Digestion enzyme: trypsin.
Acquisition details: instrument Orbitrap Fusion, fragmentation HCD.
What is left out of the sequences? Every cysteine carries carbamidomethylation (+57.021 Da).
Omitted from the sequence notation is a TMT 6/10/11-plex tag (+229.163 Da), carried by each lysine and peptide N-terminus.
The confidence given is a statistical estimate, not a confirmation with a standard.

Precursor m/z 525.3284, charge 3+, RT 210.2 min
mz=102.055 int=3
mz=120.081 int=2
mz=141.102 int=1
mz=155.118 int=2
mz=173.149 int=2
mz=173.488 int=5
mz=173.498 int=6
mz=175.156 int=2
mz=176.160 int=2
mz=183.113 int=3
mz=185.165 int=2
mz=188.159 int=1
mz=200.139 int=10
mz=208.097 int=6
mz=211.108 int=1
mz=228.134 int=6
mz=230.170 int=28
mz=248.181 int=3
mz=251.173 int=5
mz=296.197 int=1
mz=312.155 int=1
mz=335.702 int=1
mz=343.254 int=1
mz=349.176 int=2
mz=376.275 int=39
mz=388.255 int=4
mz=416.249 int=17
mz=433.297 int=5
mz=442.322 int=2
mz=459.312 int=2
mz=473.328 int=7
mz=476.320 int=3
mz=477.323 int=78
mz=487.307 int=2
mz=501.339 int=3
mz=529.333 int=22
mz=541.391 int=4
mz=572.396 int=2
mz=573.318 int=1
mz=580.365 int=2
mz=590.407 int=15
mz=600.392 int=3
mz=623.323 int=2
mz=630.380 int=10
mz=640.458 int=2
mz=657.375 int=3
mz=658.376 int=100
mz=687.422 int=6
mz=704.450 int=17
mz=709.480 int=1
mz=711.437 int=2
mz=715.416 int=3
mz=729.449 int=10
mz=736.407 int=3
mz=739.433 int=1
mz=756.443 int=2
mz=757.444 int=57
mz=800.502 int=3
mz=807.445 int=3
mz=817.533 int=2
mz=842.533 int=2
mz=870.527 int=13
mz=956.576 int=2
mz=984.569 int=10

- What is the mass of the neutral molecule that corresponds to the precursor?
  It is 1572.963 Da, since (m/z − 1.00728) × 3 gives that value.

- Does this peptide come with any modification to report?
  No modifications to list.

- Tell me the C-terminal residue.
  K, that is, lysine.

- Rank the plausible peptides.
  WLEVINITK (99%)

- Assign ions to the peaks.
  [(102.055, "immonium E"), (200.139, "internal IN-CO"), (228.134, "internal IN"), (230.170, "whole tag"), (376.275, "y1"), (388.255, "a1"), (416.249, "b1"), (459.312, "y2-H2O"), (477.323, "y2"), (501.339, "a2"), (529.333, "b2"), (572.396, "y3-H2O"), (590.407, "y3"), (630.380, "a3"), (658.376, "b3"), (687.422, "y4-NH3"), (704.450, "y4"), (729.449, "a4"), (739.433, "b4-H2O"), (757.444, "b4"), (800.502, "y5-NH3"), (817.533, "y5"), (842.533, "a5"), (870.527, "b5"), (956.576, "a6"), (984.569, "b6")]

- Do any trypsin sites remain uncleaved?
  It has none.

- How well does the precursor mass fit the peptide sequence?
  The m/z should be 525.3288 in theory, so the error is -0.7 ppm.

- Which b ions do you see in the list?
  b1, b2, b3, b4, b5 and b6.